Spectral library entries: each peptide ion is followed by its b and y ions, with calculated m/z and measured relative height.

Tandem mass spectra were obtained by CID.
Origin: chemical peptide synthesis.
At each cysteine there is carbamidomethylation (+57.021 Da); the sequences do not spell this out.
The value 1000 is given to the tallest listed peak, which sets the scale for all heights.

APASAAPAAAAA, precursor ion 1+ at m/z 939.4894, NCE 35
398.2034 : 50 [b5] / 469.2405 : 110 [b6] / 471.2562 : 330 [y6] / 542.2933 : 60 [y7] / 566.2933 : 50 [b7] / 637.3304 : 120 [b8] /
700.3624 : 10 [y9] / 708.3675 : 360 [b9] / 771.3995 : 10 [y10] / 779.4046 : 550 [b10] / 850.4418 : 1000 [b11] / 868.4523 : 20 [y11]

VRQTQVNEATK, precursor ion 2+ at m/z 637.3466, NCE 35
248.1605 : 333 [y2] / 256.1768 : 93 [b2] / 319.1976 : 444 [y3] / 384.2354 : 56 [b3] / 413.7301 : 19 [b7++] / 448.2402 : 167 [y4] /
478.2514 : 315 [b8++] / 485.2831 : 93 [b4] / 513.7700 : 93 [b9++] / 562.2831 : 426 [y5] / 564.2938 : 185 [b10++] / 587.8124 : 37 [y10++] /
613.3416 : 407 [b5] / 661.3515 : 204 [y6] / 712.4100 : 629 [b6] / 789.4101 : 74 [y7] / 826.4530 : 370 [b7] / 890.4578 : 111 [y8] /
955.4955 : 963 [b8] / 1018.5164 : 148 [y9] / 1026.5327 : 1000 [b9] / 1127.5803 : 611 [b10]

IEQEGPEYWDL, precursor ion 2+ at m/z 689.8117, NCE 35
243.1339 : 68 [b2] / 247.1288 : 250 [y2] / 371.1925 : 205 [b3] / 433.2082 : 432 [y3] / 500.2351 : 477 [b4] / 557.2566 : 296 [b5] /
596.2715 : 886 [y4] / 654.3093 : 159 [b6] / 725.3141 : 68 [y5] / 783.3519 : 1000 [b7] / 822.3668 : 409 [y6] / 879.3883 : 614 [y7] /
946.4153 : 796 [b8] / 1008.4309 : 341 [y8] / 1132.4945 : 819 [b9] / 1247.5215 : 341 [b10]

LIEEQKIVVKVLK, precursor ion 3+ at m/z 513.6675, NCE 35
227.1754 : 40 [b2] / 343.2522 : 10 [y6++] / 371.2107 : 10 [b6++] / 399.7942 : 20 [y7++] / 427.7527 : 10 [b7++] / 463.8417 : 20 [y8++] /
477.2870 : 10 [b8++] / 485.2606 : 40 [b4] / 487.3603 : 40 [y4] / 527.8710 : 20 [y9++] / 586.4286 : 50 [y5] / 590.8687 : 10 [b10++] /
592.3923 : 50 [y10++] / 613.3192 : 20 [b5] / 640.4028 : 30 [b11++] / 656.9136 : 1000 [y11++] / 685.4971 : 50 [y6] / 696.9449 : 30 [b12++] /
713.4556 : 160 [y12++] / 741.4141 : 20 [b6] / 798.5811 : 10 [y7] / 854.4982 : 10 [b7]

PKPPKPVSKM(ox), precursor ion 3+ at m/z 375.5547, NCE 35
226.1550 : 100 [b2] / 274.6814 : 70 [b5++] / 289.1544 : 130 [y5++] / 323.2078 : 70 [b3] / 381.1802 : 10 [y3] / 401.7282 : 10 [y7++] /
450.2546 : 1000 [y8++] / 480.2487 : 20 [y4] / 514.3021 : 30 [y9++] / 548.3555 : 20 [b5] / 577.3014 : 60 [y5]

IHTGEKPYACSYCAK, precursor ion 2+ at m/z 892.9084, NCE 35
251.1503 : 30 [b2] / 352.1979 : 50 [b3] / 378.1806 : 50 [y3] / 409.2194 : 10 [b4] / 538.2620 : 150 [b5] / 541.2439 : 40 [y4] /
624.2810 : 40 [y10++] / 628.2759 : 80 [y5] / 666.3569 : 180 [b6] / 704.3217 : 20 [b12++] / 717.3130 : 10 [y12++] / 763.4097 : 30 [b7] /
767.8369 : 540 [y13++] / 784.3370 : 60 [b13++] / 788.3066 : 110 [y6] / 819.8556 : 150 [b14++] / 836.3663 : 260 [y14++] / 859.3437 : 80 [y7] /
926.4730 : 40 [b8] / 997.5101 : 70 [b9] / 1022.4070 : 30 [y8] / 1119.4598 : 1000 [y9] / 1157.5408 : 70 [b10] / 1244.5729 : 20 [b11] /
1247.5547 : 200 [y10] / 1376.5973 : 40 [y11] / 1407.6361 : 60 [b12] / 1433.6188 : 200 [y12] / 1534.6665 : 230 [y13] / 1567.6669 : 30 [b13] /
1638.7040 : 10 [b14]

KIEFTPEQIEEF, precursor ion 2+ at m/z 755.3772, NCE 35
242.1863 : 10 [b2] / 295.1288 : 60 [y2] / 371.2289 : 50 [b3] / 424.1714 : 80 [y3] / 487.2531 : 10 [b8++] / 518.2973 : 200 [b4] /
537.2555 : 60 [y4] / 543.7951 : 40 [b9++] / 608.3164 : 150 [b10++] / 619.3450 : 720 [b5] / 665.3141 : 150 [y5] / 672.8377 : 1000 [b11++] /
716.3978 : 20 [b6] / 794.3567 : 10 [y6] / 845.4404 : 90 [b7] / 891.4094 : 660 [y7] / 973.4989 : 180 [b8] / 992.4571 : 200 [y8] /
1086.5830 : 320 [b9] / 1139.5255 : 50 [y9] / 1215.6256 : 260 [b10] / 1268.5681 : 30 [y10] / 1344.6682 : 40 [b11]